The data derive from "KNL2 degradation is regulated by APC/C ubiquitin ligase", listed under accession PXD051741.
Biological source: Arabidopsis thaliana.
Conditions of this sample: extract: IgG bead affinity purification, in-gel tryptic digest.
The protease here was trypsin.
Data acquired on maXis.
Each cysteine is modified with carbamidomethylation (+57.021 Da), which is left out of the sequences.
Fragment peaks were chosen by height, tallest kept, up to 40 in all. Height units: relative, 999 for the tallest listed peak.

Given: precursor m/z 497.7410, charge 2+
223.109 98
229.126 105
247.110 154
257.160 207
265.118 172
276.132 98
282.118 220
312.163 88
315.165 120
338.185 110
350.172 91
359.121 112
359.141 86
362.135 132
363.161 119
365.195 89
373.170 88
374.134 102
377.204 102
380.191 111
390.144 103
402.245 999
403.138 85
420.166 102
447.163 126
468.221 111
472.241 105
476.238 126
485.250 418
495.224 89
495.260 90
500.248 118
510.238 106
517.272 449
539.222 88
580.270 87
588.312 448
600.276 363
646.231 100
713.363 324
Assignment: SGHLDFYR [0.95]
Mods: none
Calculated monoisotopic mass: 993.4668 Da
Precursor error: +0.6 ppm
Explained intensity: 24%
Backbone bonds with an ion: 4 of 7
Precursor neutral mass: 993.467 Da
Termini: one end was not made by the enzyme
Marked peaks: 338.19: y2, 485.25: y3, 600.28: y4, 713.36: y5, 282.12: b3, 510.24: b5, 468.22: y3-NH3